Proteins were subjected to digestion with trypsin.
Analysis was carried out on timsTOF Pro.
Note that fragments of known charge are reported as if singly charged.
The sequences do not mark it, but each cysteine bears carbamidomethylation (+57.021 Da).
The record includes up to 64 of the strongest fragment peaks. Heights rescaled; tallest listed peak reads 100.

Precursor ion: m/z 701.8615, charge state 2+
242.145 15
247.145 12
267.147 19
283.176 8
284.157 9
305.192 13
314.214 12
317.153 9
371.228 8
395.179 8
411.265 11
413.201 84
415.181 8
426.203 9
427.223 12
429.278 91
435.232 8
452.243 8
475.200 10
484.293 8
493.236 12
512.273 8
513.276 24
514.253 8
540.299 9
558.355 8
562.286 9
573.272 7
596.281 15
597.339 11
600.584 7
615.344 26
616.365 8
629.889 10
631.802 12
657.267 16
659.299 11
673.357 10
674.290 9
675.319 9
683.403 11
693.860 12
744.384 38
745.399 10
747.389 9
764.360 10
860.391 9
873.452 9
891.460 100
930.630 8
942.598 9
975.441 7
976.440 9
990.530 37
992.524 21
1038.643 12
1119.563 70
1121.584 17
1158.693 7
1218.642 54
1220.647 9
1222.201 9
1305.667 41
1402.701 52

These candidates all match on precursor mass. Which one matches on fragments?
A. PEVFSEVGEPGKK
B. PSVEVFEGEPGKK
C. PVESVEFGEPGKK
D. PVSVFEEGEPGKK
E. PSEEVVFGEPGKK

B (PSVEVFEGEPGKK). For the b and y ions, the match counts are 3 for A, 11 for B, 7 for C, 6 for D and 4 for E.

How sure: 0.99
Identified fragments:
247.145,internal VF
283.176,internal PGK
284.157,b3
413.201,b4
429.278,y4
512.273,b5
597.339,y6-H2O
615.344,y6
744.384,y7
873.452,y8-H2O
891.460,y8
990.530,y9
1119.563,y10
1218.642,y11
1305.667,y12